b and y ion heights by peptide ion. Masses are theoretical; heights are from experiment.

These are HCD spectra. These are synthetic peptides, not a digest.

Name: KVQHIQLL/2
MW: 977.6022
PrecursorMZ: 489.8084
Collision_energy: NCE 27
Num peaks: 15
132.102 80 y1
245.186 340 y2
312.197 50 y5^2
356.229 80 b3
367.719 669 b6^2
373.245 60 y3
424.261 999 b7^2
486.329 30 y4
493.288 130 b4
606.372 210 b5
623.388 80 y5
734.431 360 b6
751.446 40 y6
847.515 50 b7
850.515 30 y7

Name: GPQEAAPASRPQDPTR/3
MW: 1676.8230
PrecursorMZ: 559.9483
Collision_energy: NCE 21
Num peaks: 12
155.081 100 b2
283.140 100 b3
373.219 150 y3
412.183 150 b4
483.220 200 b5
554.257 549 b6
562.794 999 y10^2
598.313 749 y11^2
633.831 749 y12^2
653.313 100 b13^2
698.352 699 y13^2
762.382 300 y14^2

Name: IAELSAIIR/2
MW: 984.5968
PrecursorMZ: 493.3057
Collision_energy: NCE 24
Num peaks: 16
175.119 50 y1
185.128 629 b2
280.182 20 y5^2
288.203 100 y2
314.171 400 b3
401.245 20 y7^2
401.287 90 y3
427.255 80 b4
436.764 30 y8^2
472.324 180 y4
514.287 20 b5
559.356 669 y5
585.324 20 b6
672.440 480 y6
801.483 999 y7
872.520 529 y8

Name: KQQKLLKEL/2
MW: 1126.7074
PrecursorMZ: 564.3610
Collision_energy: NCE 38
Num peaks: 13
132.102 999 y1
257.161 900 b2
370.245 700 b6^2
385.219 500 b3
389.239 900 y3
434.292 400 b7^2
498.814 600 b8^2
513.314 300 b4
626.398 600 b5
739.482 800 b6
743.503 300 y6
867.577 300 b7
999.620 300 y8

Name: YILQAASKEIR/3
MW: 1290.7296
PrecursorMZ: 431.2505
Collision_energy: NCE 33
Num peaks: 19
175.119 270 y1
273.174 10 y4^2
277.155 100 b2
288.203 360 y2
316.690 70 y5^2
352.208 60 y6^2
387.727 190 y7^2
390.239 10 b3
417.246 130 y3
451.756 170 y8^2
508.298 400 y9^2
518.297 10 b4
545.341 120 y4
589.334 50 b5
632.373 300 y5
703.410 410 y6
774.447 999 y7
902.505 200 y8
1015.589 20 y9

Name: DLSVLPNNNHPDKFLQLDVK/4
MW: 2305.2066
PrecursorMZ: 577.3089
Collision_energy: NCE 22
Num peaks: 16
229.118 272 b2
246.181 109 y2
316.150 73 b3
415.219 54 b4
528.303 36 b5
561.293 36 y14^3
593.644 999 y15^3
601.843 36 y10^2
631.339 890 y16^3
664.362 127 y17^3
687.685 36 b18^3
693.372 636 y18^3
841.436 18 y14^2
889.963 581 y15^2
916.968 36 b16^2
946.505 109 y16^2

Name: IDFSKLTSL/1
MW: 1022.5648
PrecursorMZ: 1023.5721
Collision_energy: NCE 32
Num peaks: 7
229.118 380 b2
376.187 320 b3
463.219 220 b4
561.361 150 y5
591.314 480 b5
704.398 999 b6
805.445 210 b7

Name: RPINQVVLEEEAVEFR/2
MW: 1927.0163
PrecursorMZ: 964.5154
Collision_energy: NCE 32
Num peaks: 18
175.119 500 y1
322.187 999 y2
621.336 333 y5
654.351 166 b11^2
750.378 250 y6
807.484 166 b7
879.421 166 y7
920.568 83 b8
1049.610 250 b9
1121.547 83 y9
1178.653 166 b10
1220.616 83 y10
1307.695 250 b11
1378.733 166 b12
1477.801 83 b13
1561.786 166 y13
1606.844 333 b14
1771.922 166 y15

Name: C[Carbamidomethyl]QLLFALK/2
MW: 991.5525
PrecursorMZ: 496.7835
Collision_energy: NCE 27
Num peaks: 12
147.113 380 y1
260.197 300 y2
289.096 679 b2
331.234 280 y3
402.181 340 b3
478.302 490 y4
515.265 70 b4
591.386 589 y5
662.333 50 b5
704.471 999 y6
832.529 90 y7
846.454 30 b7

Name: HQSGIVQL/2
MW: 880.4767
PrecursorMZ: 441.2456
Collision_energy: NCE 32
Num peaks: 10
132.102 460 y1
260.160 120 y2
266.125 230 b2
311.669 20 b6^2
353.157 50 b3
359.229 10 y3
410.178 150 b4
523.262 999 b5
622.331 430 b6
750.389 90 b7